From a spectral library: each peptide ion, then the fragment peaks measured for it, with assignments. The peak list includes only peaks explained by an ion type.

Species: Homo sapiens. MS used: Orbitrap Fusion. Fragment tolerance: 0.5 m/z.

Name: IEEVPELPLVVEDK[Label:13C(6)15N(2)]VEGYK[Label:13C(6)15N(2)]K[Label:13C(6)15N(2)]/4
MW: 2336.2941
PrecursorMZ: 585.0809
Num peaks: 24
215.10 32 a2
243.04 59 b2
372.16 76 b3
373.11 22 b3 isotope
443.24 25 a4
471.22 54 b4
510.13 48 y13^3+
511.27 30 y4
609.83 62 y10^2+ or b11^2+
640.30 30 y5
659.51 80 y11^2+
697.31 32 b6
715.78 26 y12^2+
723.34 20 b13-H2O^2+ or b13-NH3^2+
739.36 22 y6
764.60 100 y13^2+
810.35 20 b7
875.47 27 y7
990.47 26 y8
1119.55 47 y9
1120.55 23 y9 isotope
1218.58 43 y10
1219.64 22 y10 isotope
1317.65 27 y11
Posterior probability: 99%

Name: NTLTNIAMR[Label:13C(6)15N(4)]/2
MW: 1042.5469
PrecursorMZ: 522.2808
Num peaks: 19
185.12 25 y1
188.12 37 a2
198.06 19 b2-H2O
216.12 33 b2
298.15 6 y2-H2O
311.15 12 b3-H2O
316.15 9 y2
329.21 12 b3
369.19 7 y3-H2O
387.23 25 y3
500.27 15 y4
614.31 38 y5
615.30 10 y5 isotope
715.33 100 y6
716.32 37 y6 isotope
810.40 6 y7-H2O
828.41 66 y7
829.40 34 y7 isotope
929.50 5 y8
Posterior probability: 99%